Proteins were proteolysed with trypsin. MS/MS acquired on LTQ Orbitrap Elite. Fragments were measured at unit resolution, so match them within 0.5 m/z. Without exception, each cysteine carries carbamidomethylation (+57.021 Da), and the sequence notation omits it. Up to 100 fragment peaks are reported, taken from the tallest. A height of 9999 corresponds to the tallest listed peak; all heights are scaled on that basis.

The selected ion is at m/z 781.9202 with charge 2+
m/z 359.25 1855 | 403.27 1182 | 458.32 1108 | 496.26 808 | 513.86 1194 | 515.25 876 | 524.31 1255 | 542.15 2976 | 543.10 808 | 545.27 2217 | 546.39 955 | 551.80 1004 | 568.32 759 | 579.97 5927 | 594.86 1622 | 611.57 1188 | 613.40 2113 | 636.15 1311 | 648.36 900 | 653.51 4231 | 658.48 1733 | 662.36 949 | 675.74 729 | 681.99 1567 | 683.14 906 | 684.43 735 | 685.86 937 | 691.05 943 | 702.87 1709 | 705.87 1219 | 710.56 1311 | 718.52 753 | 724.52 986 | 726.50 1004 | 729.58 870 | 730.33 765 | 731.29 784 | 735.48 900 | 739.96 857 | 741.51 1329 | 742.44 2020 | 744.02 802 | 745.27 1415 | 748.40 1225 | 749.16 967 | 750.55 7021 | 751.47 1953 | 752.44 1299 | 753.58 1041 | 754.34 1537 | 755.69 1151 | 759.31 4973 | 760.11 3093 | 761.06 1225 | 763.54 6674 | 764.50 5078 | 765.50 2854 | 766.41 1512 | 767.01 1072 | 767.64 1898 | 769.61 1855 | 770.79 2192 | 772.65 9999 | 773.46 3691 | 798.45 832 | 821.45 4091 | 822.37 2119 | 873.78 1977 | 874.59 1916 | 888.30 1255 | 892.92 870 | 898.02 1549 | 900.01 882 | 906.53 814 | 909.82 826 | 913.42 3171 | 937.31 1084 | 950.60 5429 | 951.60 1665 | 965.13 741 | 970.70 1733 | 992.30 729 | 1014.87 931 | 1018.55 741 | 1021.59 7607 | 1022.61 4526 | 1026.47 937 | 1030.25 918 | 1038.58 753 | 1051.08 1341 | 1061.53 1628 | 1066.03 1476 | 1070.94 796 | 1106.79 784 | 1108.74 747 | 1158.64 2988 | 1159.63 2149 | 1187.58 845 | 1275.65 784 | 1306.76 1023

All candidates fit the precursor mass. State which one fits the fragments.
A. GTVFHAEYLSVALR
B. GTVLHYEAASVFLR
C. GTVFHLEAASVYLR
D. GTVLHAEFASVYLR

Option A. Count the b and y ions that match: 17 for A, 7 for B, 8 for C and 4 for D.

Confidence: 99%
Assignments: y3 359.25; y4 458.32; b5-18 524.31; b5 542.15; b5 isotope 543.10; y5 545.27; y5 isotope 546.39; y10^2+ 579.97; b6 613.40; y11^2+ 653.51; y6 658.48; b7 742.44; precursor-18^2+ 772.65; y7 821.45; y7 isotope 822.37; y8 950.60; y8 isotope 951.60; b9 1018.55; y9 1021.59; y9 isotope 1022.61; y10 1158.64; y10 isotope 1159.63; b12 1275.65